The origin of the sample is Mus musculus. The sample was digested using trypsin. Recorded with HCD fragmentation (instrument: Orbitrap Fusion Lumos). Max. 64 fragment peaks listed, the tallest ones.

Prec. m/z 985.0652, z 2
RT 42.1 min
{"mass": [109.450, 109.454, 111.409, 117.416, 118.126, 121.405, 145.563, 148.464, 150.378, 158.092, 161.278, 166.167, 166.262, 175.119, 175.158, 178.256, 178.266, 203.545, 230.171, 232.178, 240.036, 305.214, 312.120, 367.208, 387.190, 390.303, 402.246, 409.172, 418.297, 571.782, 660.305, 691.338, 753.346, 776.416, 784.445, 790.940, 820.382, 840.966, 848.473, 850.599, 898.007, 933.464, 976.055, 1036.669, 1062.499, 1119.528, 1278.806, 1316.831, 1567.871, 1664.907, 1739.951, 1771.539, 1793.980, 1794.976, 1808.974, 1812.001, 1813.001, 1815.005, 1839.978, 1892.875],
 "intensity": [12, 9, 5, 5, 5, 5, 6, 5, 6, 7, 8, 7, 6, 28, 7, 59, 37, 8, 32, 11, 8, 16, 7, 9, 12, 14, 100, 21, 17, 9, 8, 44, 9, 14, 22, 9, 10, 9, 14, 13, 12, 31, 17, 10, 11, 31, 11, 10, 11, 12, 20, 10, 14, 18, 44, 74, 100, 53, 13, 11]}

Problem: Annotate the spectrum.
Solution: 175.119 [y_1 +R], 402.246 [y_3 +QV], 691.338 [y_6 +SSD], 820.382 [y_7 +E], 933.464 [y_8 +L], 1062.499 [y_9 +E], 1119.528 [y_10 +G], 776.416 [y_11(2+) +K(+304.21)], 418.297 [b_1 +(+304.21)-L], 850.599 [b_2 +K(+304.21)], 1036.669 [b_4 +GE], 1567.871 [b_9], 784.445 [b_9(2+)], 848.473 [b_10(2+) +Q], 898.007 [b_11(2+) +V], 158.092 [y_1-17], 390.303 [a_1], 976.055 [precursor-18(2+)], 305.214 [tag ion]

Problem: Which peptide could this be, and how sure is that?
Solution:
1. (+304.21)-LK(+304.21)GELESSDQVR	99%

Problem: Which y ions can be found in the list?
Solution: y1, y3, y6, y7, y8, y9, y10 and y11.

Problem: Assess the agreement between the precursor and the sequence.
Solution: From the calculated m/z, 985.0641, an error of +1.1 ppm follows.

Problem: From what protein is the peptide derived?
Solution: Ribosome-binding protein 1 (Rrbp1, Q99PL5), residues 1383 to 1394.

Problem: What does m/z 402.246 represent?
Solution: The peak at m/z 402.246 belongs to y_3, i.e. the last 3 residues (QVR), charge 1+.